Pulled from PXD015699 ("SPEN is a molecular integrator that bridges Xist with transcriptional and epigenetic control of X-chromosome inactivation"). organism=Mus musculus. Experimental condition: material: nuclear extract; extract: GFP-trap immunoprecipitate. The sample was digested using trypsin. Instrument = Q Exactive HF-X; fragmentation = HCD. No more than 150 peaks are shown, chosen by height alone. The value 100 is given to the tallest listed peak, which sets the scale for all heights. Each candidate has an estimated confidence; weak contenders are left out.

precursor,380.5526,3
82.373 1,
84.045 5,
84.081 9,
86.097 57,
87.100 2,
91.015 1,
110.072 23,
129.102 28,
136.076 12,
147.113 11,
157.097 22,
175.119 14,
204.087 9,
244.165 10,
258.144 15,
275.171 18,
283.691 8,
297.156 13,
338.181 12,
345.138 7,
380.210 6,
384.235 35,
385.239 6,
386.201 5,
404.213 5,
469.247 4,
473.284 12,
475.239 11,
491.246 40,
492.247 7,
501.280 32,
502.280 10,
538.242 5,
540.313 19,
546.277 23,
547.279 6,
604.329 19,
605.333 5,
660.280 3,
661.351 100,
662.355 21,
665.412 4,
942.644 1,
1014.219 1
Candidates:
1. VRQPIAHYR (confidence 99%)
Elemental formula: C51H82N18O12 | Theoretical neutral mass: 1138.6360 Da | Share of listed intensity explained: 32% | Protein match: Protein BEX1 (Bex1, Q9R224) | Position in protein: 58-66 | Measured neutral mass: 1138.636 Da
What each peak is:
84.045: immonium Q-NH3
86.097: immonium L/I
87.100: immonium L/I isotope
110.072: immonium H
136.076: immonium Y
175.119: y1+
338.181: y2+
384.235: b3+
385.239: b3+ isotope
475.239: y3+
546.277: y4+
547.279: y4+ isotope
665.412: b6+